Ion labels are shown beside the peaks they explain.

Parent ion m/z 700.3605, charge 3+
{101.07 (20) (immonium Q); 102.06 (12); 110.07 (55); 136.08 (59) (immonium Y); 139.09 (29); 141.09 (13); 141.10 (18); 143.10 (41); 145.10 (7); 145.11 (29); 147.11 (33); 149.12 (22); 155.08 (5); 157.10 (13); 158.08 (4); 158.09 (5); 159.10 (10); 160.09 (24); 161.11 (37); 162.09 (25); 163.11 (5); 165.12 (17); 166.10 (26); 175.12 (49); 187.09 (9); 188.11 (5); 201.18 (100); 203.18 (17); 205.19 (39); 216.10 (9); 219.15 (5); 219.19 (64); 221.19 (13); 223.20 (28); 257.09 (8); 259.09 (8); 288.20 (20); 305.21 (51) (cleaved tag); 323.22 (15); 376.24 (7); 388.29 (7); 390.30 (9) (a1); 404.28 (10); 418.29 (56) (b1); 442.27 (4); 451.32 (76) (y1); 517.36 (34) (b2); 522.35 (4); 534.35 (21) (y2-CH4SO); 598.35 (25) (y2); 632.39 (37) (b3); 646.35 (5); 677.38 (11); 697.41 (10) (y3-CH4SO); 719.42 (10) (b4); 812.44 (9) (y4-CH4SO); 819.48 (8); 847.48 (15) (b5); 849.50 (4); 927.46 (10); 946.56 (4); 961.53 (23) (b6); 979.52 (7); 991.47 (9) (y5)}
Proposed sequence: [iTRAQ8plex]-LVDSQNFDDYM[Oxidation]K[iTRAQ8plex]
ID confidence: high, 90%
PTMs: an iTRAQ 8-plex tag on the N-terminus, oxidation on M11 and an iTRAQ 8-plex tag on K12 | Molecular formula: C78[13C]14H143N21[15N]2O30S | Mass error: +4.5 ppm | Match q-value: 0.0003 | Protein: Cellular retinoic acid-binding protein 1 (A0A3Q1FVP0) | Location: 11-22 | Taxon: Acanthochromis polyacanthus | Stretches of unproven order: D8-Y10

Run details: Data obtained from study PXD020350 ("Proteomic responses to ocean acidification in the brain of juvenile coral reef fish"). The sample was prepared from Acanthochromis polyacanthus. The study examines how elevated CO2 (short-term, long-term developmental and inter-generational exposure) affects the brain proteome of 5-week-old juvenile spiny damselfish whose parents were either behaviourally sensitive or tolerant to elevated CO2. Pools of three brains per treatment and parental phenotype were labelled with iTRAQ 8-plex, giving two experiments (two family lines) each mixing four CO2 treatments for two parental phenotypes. Recorded for this sample: material: whole brain; time: juvenile, 5 weeks old; extract: protein, tryptic peptides, SCX fractionated; mixed channels: control and elevated CO2 (short-term, long-term, inter-generational) for sensitive and tolerant parental phenotypes. Digested with trypsin. The instrument used was Q Exactive HF.